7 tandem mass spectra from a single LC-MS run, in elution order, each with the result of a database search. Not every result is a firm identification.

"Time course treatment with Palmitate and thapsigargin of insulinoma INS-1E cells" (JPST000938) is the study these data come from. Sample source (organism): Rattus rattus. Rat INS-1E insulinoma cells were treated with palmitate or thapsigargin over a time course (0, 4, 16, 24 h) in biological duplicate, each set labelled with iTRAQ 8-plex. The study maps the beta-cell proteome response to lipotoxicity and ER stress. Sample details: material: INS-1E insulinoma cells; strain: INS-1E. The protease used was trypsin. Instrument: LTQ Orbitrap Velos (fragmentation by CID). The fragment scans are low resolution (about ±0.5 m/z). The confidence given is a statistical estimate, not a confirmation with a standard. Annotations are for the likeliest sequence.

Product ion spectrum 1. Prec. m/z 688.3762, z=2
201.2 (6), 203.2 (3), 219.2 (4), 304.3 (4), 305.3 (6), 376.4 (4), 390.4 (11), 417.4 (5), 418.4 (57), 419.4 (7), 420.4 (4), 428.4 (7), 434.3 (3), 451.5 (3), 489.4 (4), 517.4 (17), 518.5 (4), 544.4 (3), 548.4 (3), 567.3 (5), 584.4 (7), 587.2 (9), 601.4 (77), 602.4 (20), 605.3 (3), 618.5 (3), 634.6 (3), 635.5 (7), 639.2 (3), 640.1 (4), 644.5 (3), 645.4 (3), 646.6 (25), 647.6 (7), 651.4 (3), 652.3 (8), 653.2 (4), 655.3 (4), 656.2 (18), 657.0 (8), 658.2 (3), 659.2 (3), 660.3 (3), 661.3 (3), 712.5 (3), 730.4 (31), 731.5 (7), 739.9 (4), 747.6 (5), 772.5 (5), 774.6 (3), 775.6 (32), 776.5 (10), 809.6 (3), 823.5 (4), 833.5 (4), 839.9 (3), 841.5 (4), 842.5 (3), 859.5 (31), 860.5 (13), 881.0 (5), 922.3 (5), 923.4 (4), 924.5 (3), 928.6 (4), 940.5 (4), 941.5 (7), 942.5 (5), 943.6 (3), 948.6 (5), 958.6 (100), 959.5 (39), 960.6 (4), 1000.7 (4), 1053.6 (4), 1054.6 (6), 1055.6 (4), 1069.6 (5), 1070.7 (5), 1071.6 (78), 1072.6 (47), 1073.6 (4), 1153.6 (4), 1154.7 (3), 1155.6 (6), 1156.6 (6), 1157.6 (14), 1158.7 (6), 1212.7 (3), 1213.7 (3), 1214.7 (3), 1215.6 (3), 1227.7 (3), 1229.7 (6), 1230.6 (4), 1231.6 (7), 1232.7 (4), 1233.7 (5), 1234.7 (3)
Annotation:
mz,ion
376.4,y3
601.4,y5
730.4,y6
859.5,y7
958.6,y8
418.4,b1
517.4,b2
646.6,b3
775.6,b4
1000.7,b6
712.5,y6-18
841.5,y7-18
941.5,y8-17
1069.6,b7-18
1070.7,b7-17
390.4,a1
489.4,a2
618.5,a3
747.6,a4
419.4,b1 isotope
518.5,b2 isotope
602.4,y5 isotope
647.6,b3 isotope
731.5,y6 isotope
776.5,b4 isotope
860.5,y7 isotope
942.5,y8-17 isotope
959.5,y8 isotope
ID: [iTRAQ8plex]-IVEEPQSNR 0.99
Modifications: an iTRAQ 8-plex tag on the N-terminus
Chemical formula: C51[13C]7H98N17[15N]O20
Calculated mass: 1374.7410 Da
Mass error: -2.3 ppm
Bonds covered: 5 of 8
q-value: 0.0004
Observed mass: 1374.738 Da

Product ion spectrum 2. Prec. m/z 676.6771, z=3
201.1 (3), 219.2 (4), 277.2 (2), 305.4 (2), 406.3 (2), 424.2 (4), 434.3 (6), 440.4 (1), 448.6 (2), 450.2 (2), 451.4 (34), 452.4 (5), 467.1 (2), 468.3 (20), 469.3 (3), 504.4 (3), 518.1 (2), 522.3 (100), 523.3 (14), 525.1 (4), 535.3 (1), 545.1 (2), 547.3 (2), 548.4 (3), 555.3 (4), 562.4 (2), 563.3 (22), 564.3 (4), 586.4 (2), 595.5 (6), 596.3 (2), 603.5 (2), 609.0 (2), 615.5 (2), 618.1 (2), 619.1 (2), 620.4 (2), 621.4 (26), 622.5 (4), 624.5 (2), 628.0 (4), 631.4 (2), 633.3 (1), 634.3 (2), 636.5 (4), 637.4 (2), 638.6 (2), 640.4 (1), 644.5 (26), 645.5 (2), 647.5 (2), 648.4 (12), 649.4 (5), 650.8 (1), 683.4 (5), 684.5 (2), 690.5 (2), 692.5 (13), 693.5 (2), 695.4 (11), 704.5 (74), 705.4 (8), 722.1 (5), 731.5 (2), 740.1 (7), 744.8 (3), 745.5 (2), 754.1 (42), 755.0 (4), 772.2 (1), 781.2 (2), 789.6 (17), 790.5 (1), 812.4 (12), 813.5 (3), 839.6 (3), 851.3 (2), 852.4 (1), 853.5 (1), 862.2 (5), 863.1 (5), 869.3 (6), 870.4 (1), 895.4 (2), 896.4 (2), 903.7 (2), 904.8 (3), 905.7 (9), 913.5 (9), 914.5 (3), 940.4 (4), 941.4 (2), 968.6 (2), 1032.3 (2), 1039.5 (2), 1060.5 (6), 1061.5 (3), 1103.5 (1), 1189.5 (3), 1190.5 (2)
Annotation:
mz,ion
451.4,y1
522.3,y2
621.4,y3
692.5,y4
839.6,y5
468.3,b1
555.3,b2
683.4,b3
812.4,b4
913.5,b5
1060.5,b6
1189.5,b7
595.5,b7^2+
704.5,b9^2+
754.1,b10^2+
789.6,b11^2+
434.3,y1-17
504.4,y2-18
603.5,y3-18
896.4,b5-17
695.4,b9-18^2+
452.4,y1 isotope
469.3,b1 isotope
523.3,y2 isotope
622.5,y3 isotope
684.5,b3 isotope
693.5,y4 isotope
813.5,b4 isotope
914.5,b5 isotope
1061.5,b6 isotope
1190.5,b7 isotope
ID: [iTRAQ8plex]-YSQETM[Oxidation]EM[Oxidation]AVAK[iTRAQ8plex] 0.99
Modifications: an iTRAQ 8-plex tag on the N-terminus, oxidation on M6, oxidation on M8 and an iTRAQ 8-plex tag on K12
Chemical formula: C72[13C]14H142N20[15N]2O29S2
Calculated mass: 2027.0165 Da
Mass error: -3.5 ppm
Bonds covered: 11 of 11
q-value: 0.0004
Observed mass: 2027.009 Da

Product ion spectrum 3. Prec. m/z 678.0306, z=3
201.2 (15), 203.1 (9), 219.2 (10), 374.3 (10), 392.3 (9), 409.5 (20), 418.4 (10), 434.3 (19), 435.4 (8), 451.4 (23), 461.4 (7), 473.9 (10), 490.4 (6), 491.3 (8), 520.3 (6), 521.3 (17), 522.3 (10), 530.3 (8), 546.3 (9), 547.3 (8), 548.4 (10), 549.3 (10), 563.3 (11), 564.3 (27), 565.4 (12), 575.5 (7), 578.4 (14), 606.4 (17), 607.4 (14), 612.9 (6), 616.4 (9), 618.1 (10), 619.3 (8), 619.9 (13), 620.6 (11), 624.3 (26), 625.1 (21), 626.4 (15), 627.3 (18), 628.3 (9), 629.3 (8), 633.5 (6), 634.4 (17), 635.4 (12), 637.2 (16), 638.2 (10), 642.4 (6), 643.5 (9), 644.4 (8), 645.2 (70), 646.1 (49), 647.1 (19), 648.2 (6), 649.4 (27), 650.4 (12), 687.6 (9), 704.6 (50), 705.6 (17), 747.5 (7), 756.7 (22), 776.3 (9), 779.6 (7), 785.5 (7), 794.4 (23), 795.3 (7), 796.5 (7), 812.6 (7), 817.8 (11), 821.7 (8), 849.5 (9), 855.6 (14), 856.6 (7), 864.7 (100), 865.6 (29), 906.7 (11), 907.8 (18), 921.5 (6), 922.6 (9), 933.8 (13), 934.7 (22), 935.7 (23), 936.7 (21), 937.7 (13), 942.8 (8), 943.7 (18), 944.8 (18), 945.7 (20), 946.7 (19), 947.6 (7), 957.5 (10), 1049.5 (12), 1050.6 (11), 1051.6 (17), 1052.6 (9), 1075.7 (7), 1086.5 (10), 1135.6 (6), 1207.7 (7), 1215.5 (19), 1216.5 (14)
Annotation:
mz,ion
704.6,y3
409.5,y4^2+
1075.7,y6
619.9,y7^2+
756.7,y10^2+
392.3,b1
521.3,b2
578.4,b3
794.4,b5
957.5,b6
1086.5,b7
1215.5,b8
747.5,y10-18^2+
776.3,b5-18
705.6,y3 isotope
795.3,b5 isotope
1216.5,b8 isotope
ID: [iTRAQ8plex]-SEGSEYEEIPK[iTRAQ8plex]R 0.65; [iTRAQ8plex]-SEGSEYEELPK[iTRAQ8plex]R 0.30
The I/L forms fit the peaks equally well.
Observed mass: 2031.070 Da

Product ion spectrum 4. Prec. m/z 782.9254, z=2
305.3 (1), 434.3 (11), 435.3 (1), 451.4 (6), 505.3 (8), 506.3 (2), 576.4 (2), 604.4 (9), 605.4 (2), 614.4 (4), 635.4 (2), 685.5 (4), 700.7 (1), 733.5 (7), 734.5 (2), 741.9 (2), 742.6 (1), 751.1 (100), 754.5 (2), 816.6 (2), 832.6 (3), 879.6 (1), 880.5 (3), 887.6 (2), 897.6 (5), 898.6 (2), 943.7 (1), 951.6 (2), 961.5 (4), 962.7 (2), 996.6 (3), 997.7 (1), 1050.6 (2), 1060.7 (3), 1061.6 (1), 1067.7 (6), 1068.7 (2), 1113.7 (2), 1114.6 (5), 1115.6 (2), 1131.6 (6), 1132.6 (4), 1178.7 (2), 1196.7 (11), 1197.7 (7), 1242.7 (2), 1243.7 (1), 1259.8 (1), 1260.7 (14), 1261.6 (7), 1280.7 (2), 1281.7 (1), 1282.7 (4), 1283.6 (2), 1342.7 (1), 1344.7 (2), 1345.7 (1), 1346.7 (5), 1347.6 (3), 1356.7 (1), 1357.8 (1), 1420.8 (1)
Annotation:
mz,ion
451.4,y1
614.4,y2
685.5,y3
832.6,y4
961.5,y5
1060.7,y6
1131.6,y7
434.3,b1
505.3,b2
604.4,b3
733.5,b4
880.5,b5
951.6,b6
1114.6,b7
435.3,b1 isotope
506.3,b2 isotope
605.4,b3 isotope
734.5,b4 isotope
962.7,y5 isotope
1061.6,y6 isotope
1115.6,b7 isotope
1132.6,y7 isotope
ID: [iTRAQ8plex]-EAVEM[Oxidation]AYK[iTRAQ8plex] 0.99
Modifications: an iTRAQ 8-plex tag on the N-terminus, oxidation on M5 and an iTRAQ 8-plex tag on K8
Chemical formula: C55[13C]14H113N15[15N]2O21S
Calculated mass: 1563.8428 Da
Mass error: -4.2 ppm
Bonds covered: 7 of 7
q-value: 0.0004
Observed mass: 1563.836 Da

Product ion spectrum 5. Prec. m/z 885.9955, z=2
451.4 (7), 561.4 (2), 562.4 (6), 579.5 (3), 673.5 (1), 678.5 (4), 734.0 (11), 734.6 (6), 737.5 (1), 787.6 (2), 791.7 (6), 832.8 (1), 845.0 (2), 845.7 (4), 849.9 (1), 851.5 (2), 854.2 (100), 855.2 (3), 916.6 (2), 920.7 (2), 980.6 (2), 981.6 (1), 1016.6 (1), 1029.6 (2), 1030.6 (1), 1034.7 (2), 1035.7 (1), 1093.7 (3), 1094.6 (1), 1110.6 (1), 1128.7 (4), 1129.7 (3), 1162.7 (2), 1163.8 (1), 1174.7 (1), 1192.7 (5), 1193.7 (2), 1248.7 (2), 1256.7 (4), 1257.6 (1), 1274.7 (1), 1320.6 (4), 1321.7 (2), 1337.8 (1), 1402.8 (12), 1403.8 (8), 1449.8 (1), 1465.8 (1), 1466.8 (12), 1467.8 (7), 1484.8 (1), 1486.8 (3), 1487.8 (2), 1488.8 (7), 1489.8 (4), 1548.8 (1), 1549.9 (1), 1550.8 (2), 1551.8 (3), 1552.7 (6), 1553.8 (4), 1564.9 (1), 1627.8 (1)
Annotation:
mz,ion
451.4,y1
579.5,y2
678.5,y3
920.7,y5
1034.7,y6
1466.8,y7
734.0,y7^2+
851.5,b4
980.6,b5
1093.7,b6
1192.7,b7
1320.6,b8
562.4,y2-17
1174.7,b7-18
981.6,b5 isotope
1035.7,y6 isotope
1094.6,b6 isotope
1193.7,b7 isotope
1321.7,b8 isotope
1467.8,y7 isotope
ID: [Acetyl]-M[Oxidation]DK[iTRAQ8plex]NELVQK[iTRAQ8plex] 0.99
Modifications: acetylation on the N-terminus, oxidation on M1, an iTRAQ 8-plex tag on K3 and an iTRAQ 8-plex tag on K9
Chemical formula: C62[13C]14H131N19[15N]2O24S
Calculated mass: 1769.9807 Da
Mass error: -2.4 ppm
Bonds covered: 7 of 8
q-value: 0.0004
Observed mass: 1769.976 Da

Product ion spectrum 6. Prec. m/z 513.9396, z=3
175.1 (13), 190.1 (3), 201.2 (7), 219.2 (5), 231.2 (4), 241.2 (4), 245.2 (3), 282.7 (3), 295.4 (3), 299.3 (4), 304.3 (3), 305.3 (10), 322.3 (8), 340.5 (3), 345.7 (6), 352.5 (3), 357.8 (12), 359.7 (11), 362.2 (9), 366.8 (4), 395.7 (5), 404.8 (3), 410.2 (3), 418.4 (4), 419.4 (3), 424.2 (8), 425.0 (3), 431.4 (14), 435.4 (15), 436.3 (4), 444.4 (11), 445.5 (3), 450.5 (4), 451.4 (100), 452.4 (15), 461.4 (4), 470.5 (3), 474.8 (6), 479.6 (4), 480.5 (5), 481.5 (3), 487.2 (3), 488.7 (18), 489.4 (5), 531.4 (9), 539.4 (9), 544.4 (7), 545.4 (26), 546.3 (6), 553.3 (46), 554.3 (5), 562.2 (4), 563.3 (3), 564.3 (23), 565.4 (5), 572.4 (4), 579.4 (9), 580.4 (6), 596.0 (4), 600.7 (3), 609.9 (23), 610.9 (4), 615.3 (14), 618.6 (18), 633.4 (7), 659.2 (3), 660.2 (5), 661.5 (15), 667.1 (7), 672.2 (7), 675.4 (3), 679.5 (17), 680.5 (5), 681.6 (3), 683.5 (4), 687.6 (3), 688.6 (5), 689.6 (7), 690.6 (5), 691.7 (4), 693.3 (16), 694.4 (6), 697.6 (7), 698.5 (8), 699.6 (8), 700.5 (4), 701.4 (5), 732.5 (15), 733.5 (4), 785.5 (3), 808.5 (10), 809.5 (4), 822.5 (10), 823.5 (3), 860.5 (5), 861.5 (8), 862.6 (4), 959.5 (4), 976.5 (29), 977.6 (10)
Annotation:
mz,ion
175.1,y1
322.3,y2
435.4,y3
564.3,y4
282.7,y4^2+
693.3,y5
822.5,y6
461.4,b1
359.7,b3^2+
424.2,b4^2+
976.5,b5
488.7,b5^2+
553.3,b6^2+
609.9,b7^2+
531.4,y8-18^2+
572.4,b2-17
701.4,b3-17
436.3,y3 isotope
565.4,y4 isotope
694.4,y5 isotope
823.5,y6 isotope
977.6,b5 isotope
ID: [iTRAQ8plex]-RQEEEELFR 0.99
Modifications: an iTRAQ 8-plex tag on the N-terminus
Chemical formula: C59[13C]7H106N19[15N]O22
Calculated mass: 1538.7996 Da
Mass error: -1.7 ppm
Bonds covered: 7 of 8
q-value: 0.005
Observed mass: 1538.797 Da

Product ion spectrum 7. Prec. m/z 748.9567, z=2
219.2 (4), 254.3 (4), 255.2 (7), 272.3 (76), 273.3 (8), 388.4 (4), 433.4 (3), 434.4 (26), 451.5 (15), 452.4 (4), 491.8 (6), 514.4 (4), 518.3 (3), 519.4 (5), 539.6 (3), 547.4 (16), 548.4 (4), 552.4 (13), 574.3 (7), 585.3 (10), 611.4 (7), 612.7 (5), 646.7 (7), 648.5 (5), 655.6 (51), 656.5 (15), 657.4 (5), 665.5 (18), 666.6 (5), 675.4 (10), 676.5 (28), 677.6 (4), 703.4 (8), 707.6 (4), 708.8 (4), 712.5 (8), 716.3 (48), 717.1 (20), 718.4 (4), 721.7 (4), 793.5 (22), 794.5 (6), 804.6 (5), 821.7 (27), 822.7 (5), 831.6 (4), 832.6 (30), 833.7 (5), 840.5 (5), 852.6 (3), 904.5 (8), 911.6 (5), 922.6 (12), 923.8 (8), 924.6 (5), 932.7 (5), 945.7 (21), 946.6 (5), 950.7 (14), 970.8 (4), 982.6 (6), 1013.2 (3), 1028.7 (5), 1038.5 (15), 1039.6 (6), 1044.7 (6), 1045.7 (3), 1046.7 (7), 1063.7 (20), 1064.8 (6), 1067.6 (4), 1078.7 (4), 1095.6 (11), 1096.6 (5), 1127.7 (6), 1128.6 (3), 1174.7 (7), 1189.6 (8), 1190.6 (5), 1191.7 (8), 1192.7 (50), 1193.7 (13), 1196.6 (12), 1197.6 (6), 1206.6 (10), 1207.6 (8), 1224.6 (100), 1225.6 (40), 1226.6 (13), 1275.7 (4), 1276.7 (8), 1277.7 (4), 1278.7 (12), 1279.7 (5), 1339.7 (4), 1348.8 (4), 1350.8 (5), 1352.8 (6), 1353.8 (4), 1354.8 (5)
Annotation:
mz,ion
451.5,y1
552.4,y2
665.5,y3
821.7,y5
950.7,y6
1063.7,y7
434.4,b1
547.4,b2
676.5,b3
832.6,b5
945.7,b6
433.4,y1-18
932.7,y6-18
1028.7,b7-18
519.4,a2
452.4,y1 isotope
548.4,b2 isotope
666.6,y3 isotope
677.6,b3 isotope
822.7,y5 isotope
833.7,b5 isotope
946.6,b6 isotope
1064.8,y7 isotope
ID: [iTRAQ8plex]-ELEGVITK[iTRAQ8plex] 0.98
Modifications: an iTRAQ 8-plex tag on the N-terminus and an iTRAQ 8-plex tag on K8
Chemical formula: C53[13C]14H117N15[15N]2O20
Calculated mass: 1495.9071 Da
Mass error: -5.5 ppm
Bonds covered: 6 of 7
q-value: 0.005
Observed mass: 1495.899 Da